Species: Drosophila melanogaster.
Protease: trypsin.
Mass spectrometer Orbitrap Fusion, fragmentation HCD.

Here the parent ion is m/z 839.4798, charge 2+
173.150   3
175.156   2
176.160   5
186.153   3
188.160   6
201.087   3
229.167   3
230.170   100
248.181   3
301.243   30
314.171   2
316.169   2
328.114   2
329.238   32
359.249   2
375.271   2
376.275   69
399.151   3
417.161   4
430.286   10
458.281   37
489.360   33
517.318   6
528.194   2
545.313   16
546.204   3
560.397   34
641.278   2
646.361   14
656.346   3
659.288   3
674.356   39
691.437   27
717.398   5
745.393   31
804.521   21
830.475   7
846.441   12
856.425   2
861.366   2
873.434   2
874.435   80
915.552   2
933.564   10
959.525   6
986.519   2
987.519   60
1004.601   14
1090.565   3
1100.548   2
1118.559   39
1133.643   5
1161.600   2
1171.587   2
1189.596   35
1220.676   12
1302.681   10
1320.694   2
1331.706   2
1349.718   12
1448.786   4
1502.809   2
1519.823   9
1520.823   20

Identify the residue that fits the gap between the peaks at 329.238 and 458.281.
The step is 129.043; glutamate (E) has residue mass 129.043 and matches it.

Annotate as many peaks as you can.
376.275,y1 +K(tmt)
489.360,y2 +I
560.397,y3 +A
691.437,y4 +M
804.521,y5 +L
933.564,y6 +E
1004.601,y7 +A
1133.643,y8 +E
1220.676,y9 +S
1349.718,y10 +E
329.238,b1 +(tmt)-V
458.281,b2 +E
545.313,b3 +S
674.356,b4 +E
745.393,b5 +A
874.435,b6 +E
987.519,b7 +L
1118.559,b8 +M
1189.596,b9 +A
1302.681,b10 +I
359.249,y1-NH3
915.552,y6-H2O
1331.706,y10-H2O
656.346,b4-H2O
856.425,b6-H2O
1100.548,b8-H2O
1171.587,b9-H2O
301.243,a1
430.286,a2
517.318,a3
646.361,a4
717.398,a5
846.441,a6
959.525,a7
1090.565,a8
1161.600,a9
830.475,parent-H2O 2+
201.087,internal EA
314.171,internal AEL
316.169,internal LMA
417.161,internal ESEA
230.170,cleaved tag

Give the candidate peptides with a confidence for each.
{"(tmt)-VESEAELMAIK(tmt)": 0.99}